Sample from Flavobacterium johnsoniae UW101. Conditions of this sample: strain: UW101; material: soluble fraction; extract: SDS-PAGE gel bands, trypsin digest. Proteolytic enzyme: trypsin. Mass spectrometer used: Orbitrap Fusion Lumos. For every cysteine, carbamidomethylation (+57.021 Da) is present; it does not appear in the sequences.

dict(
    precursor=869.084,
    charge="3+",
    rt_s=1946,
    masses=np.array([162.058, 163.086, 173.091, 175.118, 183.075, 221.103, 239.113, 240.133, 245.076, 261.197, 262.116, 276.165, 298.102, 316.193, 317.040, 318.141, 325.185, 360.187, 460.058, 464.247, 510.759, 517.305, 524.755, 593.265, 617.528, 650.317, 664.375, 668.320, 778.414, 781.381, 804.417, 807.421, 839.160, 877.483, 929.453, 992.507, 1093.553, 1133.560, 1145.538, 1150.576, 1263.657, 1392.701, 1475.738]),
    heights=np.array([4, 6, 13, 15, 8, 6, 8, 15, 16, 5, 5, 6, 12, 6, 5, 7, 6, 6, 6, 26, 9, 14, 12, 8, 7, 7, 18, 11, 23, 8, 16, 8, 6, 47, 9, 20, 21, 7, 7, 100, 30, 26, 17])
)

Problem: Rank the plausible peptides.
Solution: EADEKLAATHM(ox)EIGTDVNFGALTR
Confidence: secure
Could also be: none close

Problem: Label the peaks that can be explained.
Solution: 175.118 is y1, 276.165 is y2, 517.305 is y5, 664.375 is y6, 778.414 is y7, 877.483 is y8, 992.507 is y9, 1093.553 is y10, 1150.576 is y11, 1263.657 is y12, 1392.701 is y13, 929.453 is b9, 1133.560 is y11-17, 1475.738 is y14-64, 183.075 is b2-18, 298.102 is b3-18, 668.320 is b6-18, 524.755 is b10-18(2+), 173.091 is a2, 221.103 is internal TH-18, 239.113 is internal TH, 245.076 is internal DE, 262.116 is internal NF

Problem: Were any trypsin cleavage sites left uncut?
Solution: 1: after K5.

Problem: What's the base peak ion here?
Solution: m/z 1150.576: y11, the last 11 residues (GTDVNFGALTR), charge 1+.

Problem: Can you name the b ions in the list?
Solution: b9.

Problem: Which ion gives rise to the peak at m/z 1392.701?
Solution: m/z 1392.701 = y13; the last 13 residues (EIGTDVNFGALTR), charge 1+.